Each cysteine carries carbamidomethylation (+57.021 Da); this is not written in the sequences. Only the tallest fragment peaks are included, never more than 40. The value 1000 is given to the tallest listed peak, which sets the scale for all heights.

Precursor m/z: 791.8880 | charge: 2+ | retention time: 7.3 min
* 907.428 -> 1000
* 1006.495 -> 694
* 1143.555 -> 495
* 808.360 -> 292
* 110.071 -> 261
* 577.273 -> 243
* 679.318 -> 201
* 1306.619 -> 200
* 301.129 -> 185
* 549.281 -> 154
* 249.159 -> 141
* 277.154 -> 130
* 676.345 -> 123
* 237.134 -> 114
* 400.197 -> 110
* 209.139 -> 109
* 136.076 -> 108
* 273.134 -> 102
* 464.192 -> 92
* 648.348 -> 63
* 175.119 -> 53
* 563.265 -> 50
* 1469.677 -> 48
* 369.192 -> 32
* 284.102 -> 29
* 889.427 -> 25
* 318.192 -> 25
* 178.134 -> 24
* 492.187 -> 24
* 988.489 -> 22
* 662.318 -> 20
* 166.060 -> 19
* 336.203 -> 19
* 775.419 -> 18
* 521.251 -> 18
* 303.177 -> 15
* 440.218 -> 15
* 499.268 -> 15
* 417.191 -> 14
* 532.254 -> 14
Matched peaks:
y1 +R 175.119
y3 +GA 303.177
y5 +SM 521.251
y7 +TG 679.318
y8 +E 808.360
y9 +V 907.428
y10 +V 1006.495
y11 +H 1143.555
y12 +Y 1306.619
y13 +Y 1469.677
b2 +IY 277.154
b3 +Y 440.218
b4 +H 577.273
b5 +V 676.345
b6 +V 775.419
y4-NH3 417.191
y9-H2O 889.427
y10-H2O 988.489
a2 249.159
a4 549.281
a5 648.348
internal HV-CO 209.139
internal HV 237.134
internal YH-CO 273.134
internal YH 301.129
internal HVV 336.203
internal YHV 400.197
internal YYH 464.192
internal YHVV 499.268
imm H 110.071
imm Y 136.076
Sequences that fit:
1) IYYHVVETGSMGAR | 99%
Modifications: none; Molecular formula: C70H107N19O21S; Matched intensity: 96%; Backbone bonds with an ion: 10 of 13; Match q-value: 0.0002; Observed mass: 1581.761 Da

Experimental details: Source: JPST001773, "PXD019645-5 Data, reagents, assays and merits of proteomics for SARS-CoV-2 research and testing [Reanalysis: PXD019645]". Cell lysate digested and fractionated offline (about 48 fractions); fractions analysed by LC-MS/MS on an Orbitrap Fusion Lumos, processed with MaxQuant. Protease for the digest: trypsin. The instrument used was Orbitrap Fusion Lumos.